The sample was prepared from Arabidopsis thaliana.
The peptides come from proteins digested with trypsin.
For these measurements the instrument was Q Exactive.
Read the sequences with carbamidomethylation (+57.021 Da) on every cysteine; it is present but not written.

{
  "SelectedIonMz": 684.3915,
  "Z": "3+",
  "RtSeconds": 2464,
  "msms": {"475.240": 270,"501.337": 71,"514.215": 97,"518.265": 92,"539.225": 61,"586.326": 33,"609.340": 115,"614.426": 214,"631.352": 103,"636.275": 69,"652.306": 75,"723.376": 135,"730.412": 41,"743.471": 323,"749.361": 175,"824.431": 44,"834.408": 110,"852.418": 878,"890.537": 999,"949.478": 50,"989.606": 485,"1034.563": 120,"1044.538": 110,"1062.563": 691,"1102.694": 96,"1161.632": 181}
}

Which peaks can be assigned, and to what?
475.240 (b9²⁺), 501.337 (y4), 518.265 (int(FEIQ)), 586.326 (int(PLVFE)), 609.340 (b6), 614.426 (y5), 723.376 (b7), 743.471 (y6), 824.431 (a8), 834.408 (b8-H2O), 852.418 (b8), 890.537 (y7), 949.478 (b9), 989.606 (y8), 1034.563 (a10), 1044.538 (b10-H2O), 1062.563 (b10), 1102.694 (y9), 1161.632 (b11)

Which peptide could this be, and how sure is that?
SLLSHANEPLVFEIQLLK
Probability: 99%
Next best: none in contention

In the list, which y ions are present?
y4, y5, y6, y7, y8 and y9.